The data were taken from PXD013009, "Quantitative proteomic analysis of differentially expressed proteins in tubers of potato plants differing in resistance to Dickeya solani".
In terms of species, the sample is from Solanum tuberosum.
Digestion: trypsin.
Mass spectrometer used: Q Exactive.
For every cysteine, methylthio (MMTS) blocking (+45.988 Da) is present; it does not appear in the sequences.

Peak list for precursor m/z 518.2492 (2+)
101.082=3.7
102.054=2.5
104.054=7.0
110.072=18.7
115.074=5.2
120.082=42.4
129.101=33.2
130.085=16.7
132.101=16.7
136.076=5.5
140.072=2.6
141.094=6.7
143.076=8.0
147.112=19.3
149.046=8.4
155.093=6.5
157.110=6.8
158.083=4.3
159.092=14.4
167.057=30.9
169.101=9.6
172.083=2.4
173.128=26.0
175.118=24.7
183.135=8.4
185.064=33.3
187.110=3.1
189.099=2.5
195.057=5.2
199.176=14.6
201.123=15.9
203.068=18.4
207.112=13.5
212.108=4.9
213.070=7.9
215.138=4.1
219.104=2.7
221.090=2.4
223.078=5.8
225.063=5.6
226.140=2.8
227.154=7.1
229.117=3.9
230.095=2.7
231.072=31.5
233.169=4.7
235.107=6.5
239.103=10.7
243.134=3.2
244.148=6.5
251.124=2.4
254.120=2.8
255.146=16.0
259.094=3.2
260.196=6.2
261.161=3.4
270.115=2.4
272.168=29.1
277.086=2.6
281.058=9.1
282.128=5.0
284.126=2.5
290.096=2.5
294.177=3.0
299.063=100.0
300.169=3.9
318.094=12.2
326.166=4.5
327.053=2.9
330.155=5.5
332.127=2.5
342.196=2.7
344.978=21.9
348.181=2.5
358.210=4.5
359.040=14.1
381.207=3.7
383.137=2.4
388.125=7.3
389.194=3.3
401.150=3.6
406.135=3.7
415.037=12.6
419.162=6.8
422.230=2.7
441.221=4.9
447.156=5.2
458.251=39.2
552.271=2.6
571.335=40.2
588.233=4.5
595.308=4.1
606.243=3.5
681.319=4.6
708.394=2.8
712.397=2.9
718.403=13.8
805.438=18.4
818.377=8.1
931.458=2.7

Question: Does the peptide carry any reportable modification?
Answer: No modification to report.

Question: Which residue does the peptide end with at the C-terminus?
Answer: Arginine [R].

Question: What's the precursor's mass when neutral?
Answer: Taking the proton mass 1.00728 off the m/z and then multiplying by 2 gives 1034.484 Da.

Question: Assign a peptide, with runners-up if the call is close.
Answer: {"DDSFIWPR": "99%"}

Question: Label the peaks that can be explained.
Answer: 120.082 is F immonium, 571.335 is y4, 458.251 is y3, 272.168 is y2, 175.118 is y1, 805.438 is y6, 203.068 is a2, 255.146 is y2-NH3, 159.092 is W immonium, 718.403 is y5, 318.094 is b3, 447.156 is b4-H2O, 441.221 is y3-NH3, 290.096 is a3

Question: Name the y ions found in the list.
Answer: y1, y2, y3, y4, y5 and y6.

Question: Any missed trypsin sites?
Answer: Count: 0.